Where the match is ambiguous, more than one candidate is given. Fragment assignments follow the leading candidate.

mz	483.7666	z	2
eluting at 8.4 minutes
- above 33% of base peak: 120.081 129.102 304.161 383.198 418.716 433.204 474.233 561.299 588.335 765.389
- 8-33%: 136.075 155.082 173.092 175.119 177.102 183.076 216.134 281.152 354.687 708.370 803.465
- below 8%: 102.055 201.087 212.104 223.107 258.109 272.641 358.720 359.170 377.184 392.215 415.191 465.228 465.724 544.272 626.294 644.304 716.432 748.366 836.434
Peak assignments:
392.215  y4
588.335  y6
716.432  y7
358.720  y7^2+
803.465  y8
129.102  y1-18
223.107  a2
136.075  Imm-Y
Best candidate: YSKPVTSGK
Certainty: favoured
Other possibilities: -

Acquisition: The sample comes from Akkermansia muciniphila ATCC BAA-835. Experimental condition: strain: MucT (ATCC BAA-835); material: cells; medium: basal medium; treatment: vehicle control; time: 21 h. The proteins were cleaved with trypsin. Acquired on Orbitrap Exploris 480 with HCD.